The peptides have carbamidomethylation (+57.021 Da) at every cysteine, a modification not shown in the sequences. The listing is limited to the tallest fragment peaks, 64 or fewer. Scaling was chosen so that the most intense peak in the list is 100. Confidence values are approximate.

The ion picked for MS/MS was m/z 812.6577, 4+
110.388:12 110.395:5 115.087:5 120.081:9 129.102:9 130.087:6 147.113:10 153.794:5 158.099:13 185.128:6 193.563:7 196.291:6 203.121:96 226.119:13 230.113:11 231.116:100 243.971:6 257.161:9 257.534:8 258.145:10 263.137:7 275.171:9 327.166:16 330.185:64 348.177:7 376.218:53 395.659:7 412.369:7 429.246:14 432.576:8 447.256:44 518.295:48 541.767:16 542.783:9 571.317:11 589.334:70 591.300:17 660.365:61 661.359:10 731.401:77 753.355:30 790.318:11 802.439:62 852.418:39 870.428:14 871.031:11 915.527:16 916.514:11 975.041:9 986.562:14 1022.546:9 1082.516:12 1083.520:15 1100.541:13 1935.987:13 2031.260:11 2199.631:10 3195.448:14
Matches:
#1 MVVPTQSAQGTVIGSSPQMSGM(+15.99)AALAAAAAATQK (prob. 45%)
#2 MVVPTQSAQGTVIGSSPQM(+15.99)SGMAALAAAAAATQK (prob. 40%)
From protein: Host cell factor 1 (HCFC1, P51610); Residues: 525-558; Organism: Homo sapiens; Measured neutral mass: 3246.602 Da
Fragment annotation (best match):
110.388 12 ?
110.395 5 ?
115.087 5 ?
120.081 9 ?
129.102 9 y1-H2O+
130.087 6 y1-NH3+
147.113 10 y1+
153.794 5 ?
158.099 13 ?
185.128 6 int AL
193.563 7 ?
196.291 6 ?
203.121 96 a2+
226.119 13 int PQ
230.113 11 int TQ
231.116 100 b2+
243.971 6 ?
257.161 9 y2-H2O+
257.534 8 ?
258.145 10 y2-NH3+
263.137 7 ?
275.171 9 y2+
327.166 16 int PTQ
330.185 64 b3+
348.177 7 ?
376.218 53 y3+
395.659 7 ?
412.369 7 ?
429.246 14 y4-H2O+
432.576 8 ?
447.256 44 y4+
518.295 48 y5+
541.767 16 ?
542.783 9 ?
571.317 11 y6-H2O+
589.334 70 y6+
591.300 17 ?
660.365 61 y7+
661.359 10 ?
731.401 77 y8+
753.355 30 ?
790.318 11 ?
802.439 62 y9+
852.418 39 ?
870.428 14 ?
871.031 11 ?
915.527 16 y10+
916.514 11 ?
975.041 9 ?
986.562 14 y11+
1022.546 9 ?
1082.516 12 ?
1083.520 15 b11-NH3+
1100.541 13 b11+
1935.987 13 ?
2031.260 11 ?
2199.631 10 ?
3195.448 14 ?

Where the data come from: Source species: Homo sapiens. Digestion of the proteins employed trypsin. Precursors were fragmented using HCD.